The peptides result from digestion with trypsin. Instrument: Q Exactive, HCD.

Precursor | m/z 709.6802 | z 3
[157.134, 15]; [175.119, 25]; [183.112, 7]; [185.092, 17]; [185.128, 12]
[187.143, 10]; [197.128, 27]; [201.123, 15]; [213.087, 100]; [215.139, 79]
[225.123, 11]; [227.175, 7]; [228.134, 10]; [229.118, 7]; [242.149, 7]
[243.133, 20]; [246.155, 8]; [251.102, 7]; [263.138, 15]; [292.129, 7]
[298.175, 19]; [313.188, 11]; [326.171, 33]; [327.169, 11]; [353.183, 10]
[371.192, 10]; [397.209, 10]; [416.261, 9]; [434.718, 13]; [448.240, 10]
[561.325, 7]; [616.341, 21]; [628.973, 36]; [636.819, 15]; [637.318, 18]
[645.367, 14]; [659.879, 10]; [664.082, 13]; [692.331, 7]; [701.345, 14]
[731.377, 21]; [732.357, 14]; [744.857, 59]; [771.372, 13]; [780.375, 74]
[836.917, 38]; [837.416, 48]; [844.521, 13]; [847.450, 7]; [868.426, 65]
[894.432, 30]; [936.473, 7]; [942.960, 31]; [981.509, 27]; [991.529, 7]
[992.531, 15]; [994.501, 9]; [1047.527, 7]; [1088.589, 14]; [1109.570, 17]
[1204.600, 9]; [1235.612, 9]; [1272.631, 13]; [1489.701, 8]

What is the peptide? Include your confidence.
1. ELPDIASEYQIHDAEGIAR (0.99)

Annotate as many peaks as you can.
{"157.134": "int. IA-CO", "175.119": "y1", "185.092": "int. PD-CO", "185.128": "int. IA", "201.123": "int. DI-CO", "213.087": "int. PD", "215.139": "a2", "225.123": "b2-H2O", "229.118": "int. DI", "242.149": "int. QI", "243.133": "b2", "246.155": "y2", "292.129": "int. YQ", "326.171": "int. LPD", "371.192": "int. AEGI", "397.209": "int. PDIA", "416.261": "y4", "434.718": "y8^2", "616.341": "y6", "628.973": "y17^3", "636.819": "y11^2", "637.318": "y11^2 iso1", "692.331": "y12-H2O^2", "701.345": "y12^2", "744.857": "y13^2", "771.372": "y14-H2O^2", "780.375": "y14^2", "836.917": "y15^2", "837.416": "y15^2 iso1", "868.426": "y8", "894.432": "y16^2", "942.960": "y17^2", "981.509": "y9", "1109.570": "y10", "1272.631": "y11"}